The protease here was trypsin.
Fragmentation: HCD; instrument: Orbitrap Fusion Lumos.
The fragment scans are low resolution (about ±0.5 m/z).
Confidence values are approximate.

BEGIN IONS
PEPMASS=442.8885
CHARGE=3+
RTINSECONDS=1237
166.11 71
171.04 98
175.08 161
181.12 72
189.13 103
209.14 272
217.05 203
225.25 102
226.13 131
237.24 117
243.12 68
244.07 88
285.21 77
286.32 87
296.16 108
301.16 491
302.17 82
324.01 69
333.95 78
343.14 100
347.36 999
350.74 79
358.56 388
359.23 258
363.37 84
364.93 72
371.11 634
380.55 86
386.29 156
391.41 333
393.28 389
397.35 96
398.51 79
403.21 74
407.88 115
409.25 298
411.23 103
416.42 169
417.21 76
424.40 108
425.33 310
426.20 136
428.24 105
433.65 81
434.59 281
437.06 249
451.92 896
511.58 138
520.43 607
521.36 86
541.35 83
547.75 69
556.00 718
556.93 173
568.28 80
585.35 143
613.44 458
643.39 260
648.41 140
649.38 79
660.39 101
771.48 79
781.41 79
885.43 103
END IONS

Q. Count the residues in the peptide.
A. Residues: 12.

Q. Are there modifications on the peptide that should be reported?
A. No, nothing to report.

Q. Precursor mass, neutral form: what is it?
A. Mass (neutral) 1325.644 Da, computed as (m/z − 1.00728) × 3.

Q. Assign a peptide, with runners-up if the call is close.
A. TDAHADSAINRR
Estimated confidence: 99%
Alternative assignments: none

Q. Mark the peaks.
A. 166.11 = y2++ | 175.08 = y1 | 189.13 = a2 | 217.05 = b2 | 347.36 = y9+++ | 358.56 = y6++ | 371.11 = y10+++ | 416.42 = y7++ | 425.33 = b4 | 428.24 = y3-NH3 | 437.06 = prec-H2O+++ | 451.92 = y8++ | 520.43 = y9++ | 541.35 = y4-NH3 | 556.00 = y10++ | 613.44 = y11++

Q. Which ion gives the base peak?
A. The ion y9+++ accounts for m/z 347.36: the last 9 residues (HADSAINRR), charge 3+.